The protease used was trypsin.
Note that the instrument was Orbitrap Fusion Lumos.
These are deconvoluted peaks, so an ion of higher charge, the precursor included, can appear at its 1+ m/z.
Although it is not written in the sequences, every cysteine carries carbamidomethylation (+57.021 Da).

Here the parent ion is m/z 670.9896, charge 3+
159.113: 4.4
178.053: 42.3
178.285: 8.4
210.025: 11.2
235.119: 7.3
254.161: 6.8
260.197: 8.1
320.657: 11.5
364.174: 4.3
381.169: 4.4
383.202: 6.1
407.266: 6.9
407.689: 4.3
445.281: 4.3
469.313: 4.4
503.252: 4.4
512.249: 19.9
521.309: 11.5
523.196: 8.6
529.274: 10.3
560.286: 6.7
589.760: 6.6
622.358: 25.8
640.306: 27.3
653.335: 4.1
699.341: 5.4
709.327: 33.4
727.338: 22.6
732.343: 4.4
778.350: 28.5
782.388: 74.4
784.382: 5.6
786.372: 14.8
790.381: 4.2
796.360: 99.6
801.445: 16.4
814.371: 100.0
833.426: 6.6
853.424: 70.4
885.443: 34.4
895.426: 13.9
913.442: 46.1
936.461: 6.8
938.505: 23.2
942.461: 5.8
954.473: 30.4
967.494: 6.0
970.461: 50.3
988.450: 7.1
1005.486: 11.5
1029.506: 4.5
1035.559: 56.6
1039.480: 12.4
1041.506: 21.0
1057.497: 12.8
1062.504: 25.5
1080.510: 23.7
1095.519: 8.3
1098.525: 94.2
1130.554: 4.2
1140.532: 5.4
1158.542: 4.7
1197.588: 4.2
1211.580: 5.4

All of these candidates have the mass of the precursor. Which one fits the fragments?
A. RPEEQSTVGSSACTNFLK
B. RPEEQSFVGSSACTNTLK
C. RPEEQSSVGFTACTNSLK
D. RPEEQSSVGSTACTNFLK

D, namely RPEEQSSVGSTACTNFLK. In terms of matched b and y ions, the counts are 14 for A, 8 for B, 15 for C and 23 for D.

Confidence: 99%
What each peak is:
| m/z | ion |
|---|---|
| 254.16 | b2 |
| 260.20 | y2 |
| 320.66 | b5++ |
| 364.17 | b6++ |
| 383.20 | b3 |
| 407.27 | y3 |
| 407.69 | b7++ |
| 512.25 | b4 |
| 521.31 | y4 |
| 523.20 | internal CTNF |
| 622.36 | y5 |
| 640.31 | b5 |
| 699.34 | a6 |
| 709.33 | b6-H2O |
| 727.34 | b6 |
| 782.39 | y6 |
| 786.37 | a7 |
| 796.36 | b7-H2O |
| 814.37 | b7 |
| 853.42 | y7 |
| 885.44 | a8 |
| 895.43 | b8-H2O |
| 913.44 | b8 |
| 936.46 | y8-H2O |
| 942.46 | a9 |
| 954.47 | y8 |
| 970.46 | b9 |
| 1039.48 | b10-H2O |
| 1041.51 | y9 |
| 1057.50 | b10 |
| 1080.51 | y10-H2O |
| 1098.53 | y10 |
| 1140.53 | b11-H2O |
| 1158.54 | b11 |
| 1197.59 | y11 |